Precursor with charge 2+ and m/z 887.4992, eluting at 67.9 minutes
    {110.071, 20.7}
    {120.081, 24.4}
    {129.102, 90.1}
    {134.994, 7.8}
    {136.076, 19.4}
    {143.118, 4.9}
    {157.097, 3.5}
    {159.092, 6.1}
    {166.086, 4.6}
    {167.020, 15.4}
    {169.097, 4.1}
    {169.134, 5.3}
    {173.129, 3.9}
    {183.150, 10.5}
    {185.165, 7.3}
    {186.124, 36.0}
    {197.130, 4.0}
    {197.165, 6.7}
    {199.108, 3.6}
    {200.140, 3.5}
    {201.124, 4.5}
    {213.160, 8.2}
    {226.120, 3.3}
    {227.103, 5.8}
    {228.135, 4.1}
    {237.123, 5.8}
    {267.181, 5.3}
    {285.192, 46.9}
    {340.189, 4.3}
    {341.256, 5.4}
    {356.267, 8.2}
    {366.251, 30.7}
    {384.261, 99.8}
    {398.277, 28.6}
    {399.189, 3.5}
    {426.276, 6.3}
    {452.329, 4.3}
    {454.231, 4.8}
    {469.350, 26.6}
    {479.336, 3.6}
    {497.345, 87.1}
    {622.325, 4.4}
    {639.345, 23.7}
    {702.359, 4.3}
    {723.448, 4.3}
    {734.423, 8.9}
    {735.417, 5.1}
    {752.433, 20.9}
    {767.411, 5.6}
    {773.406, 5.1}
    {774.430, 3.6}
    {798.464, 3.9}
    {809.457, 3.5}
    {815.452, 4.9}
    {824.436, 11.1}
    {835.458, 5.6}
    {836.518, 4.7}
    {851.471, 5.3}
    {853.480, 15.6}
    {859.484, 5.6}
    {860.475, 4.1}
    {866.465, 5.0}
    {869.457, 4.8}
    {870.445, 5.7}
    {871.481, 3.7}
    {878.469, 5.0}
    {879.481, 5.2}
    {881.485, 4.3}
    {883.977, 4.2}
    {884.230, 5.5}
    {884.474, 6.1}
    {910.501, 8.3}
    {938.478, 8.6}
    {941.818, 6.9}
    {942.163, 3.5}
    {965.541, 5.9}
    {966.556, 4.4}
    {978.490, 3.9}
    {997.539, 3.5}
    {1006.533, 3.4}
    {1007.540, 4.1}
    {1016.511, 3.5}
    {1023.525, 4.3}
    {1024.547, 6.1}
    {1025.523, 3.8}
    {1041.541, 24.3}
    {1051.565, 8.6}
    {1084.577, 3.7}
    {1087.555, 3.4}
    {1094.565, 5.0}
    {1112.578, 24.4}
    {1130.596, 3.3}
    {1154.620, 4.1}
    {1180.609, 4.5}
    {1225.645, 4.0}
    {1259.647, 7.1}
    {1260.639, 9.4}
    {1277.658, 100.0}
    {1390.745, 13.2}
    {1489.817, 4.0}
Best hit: VGKVIPELNGKLTGMAF
Probability: 50%
Not ruled out: VGKVLPELNGKLTGMAF 50%
Mass alone cannot separate the I and L versions.
Precursor neutral mass: 1772.984 Da
Identified fragments (first sequence):
166.09 y_1
237.12 y_2
767.41 y_7
824.44 y_8
938.48 y_9
1051.57 y_10
1180.61 y_11
1277.66 y_12
1390.75 y_13
1489.82 y_14
809.46 y_15++
157.10 b_2
285.19 b_3
384.26 b_4
497.35 b_5
723.45 b_7
836.52 b_8
1259.65 y_12-H2O
1260.64 y_12-NH3
267.18 b_3-H2O
366.25 b_4-H2O
479.34 b_5-H2O
129.10 a_2
356.27 a_4
469.35 a_5
185.17 internal VI-CO
186.12 internal GK
199.11 internal PE-CO
200.14 internal LN-CO
213.16 internal VI
227.10 internal PE
228.14 internal LN
340.19 internal IPE
341.26 internal KVI
398.28 internal GKVI
454.23 internal PELN
639.35 internal PELNGK
120.08 F immonium

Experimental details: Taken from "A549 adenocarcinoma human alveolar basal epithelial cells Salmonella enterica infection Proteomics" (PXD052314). Organisms in this study: Escherichia coli and Homo sapiens. Sample details: strain: A549; material: cells. The peptides were measured without protease digestion. Mass spectrometer Orbitrap Exploris 480, fragmentation HCD.